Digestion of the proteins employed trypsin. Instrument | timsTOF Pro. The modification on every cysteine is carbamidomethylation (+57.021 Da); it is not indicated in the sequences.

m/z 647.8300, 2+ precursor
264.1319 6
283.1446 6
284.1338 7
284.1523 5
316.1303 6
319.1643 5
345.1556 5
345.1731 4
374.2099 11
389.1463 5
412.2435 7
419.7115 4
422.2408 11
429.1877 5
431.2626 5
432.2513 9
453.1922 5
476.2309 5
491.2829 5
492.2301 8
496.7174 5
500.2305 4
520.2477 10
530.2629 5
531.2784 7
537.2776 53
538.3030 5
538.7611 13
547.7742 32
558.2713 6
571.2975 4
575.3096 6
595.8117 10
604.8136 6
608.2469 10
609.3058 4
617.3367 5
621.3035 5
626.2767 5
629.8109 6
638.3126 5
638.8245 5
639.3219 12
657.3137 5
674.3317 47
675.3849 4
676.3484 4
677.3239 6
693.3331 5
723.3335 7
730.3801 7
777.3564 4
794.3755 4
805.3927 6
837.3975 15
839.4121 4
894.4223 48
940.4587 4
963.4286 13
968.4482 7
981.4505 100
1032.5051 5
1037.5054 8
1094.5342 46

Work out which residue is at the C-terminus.
Arginine, i.e. R.

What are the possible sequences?
SLLSGYHYQAR 99%

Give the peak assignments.
374.2099 y3
429.1877 internal HYQ
520.2477 y4-17
537.2776 y4
538.7611 y9-18^2+
547.7742 y9^2+
595.8117 y10-17^2+
638.8245 precursor-18^2+
639.3219 precursor-17^2+
657.3137 y5-17
674.3317 y5
837.3975 y6
894.4223 y7
963.4286 y8-18
981.4505 y8
1094.5342 y9

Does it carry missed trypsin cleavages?
There are none.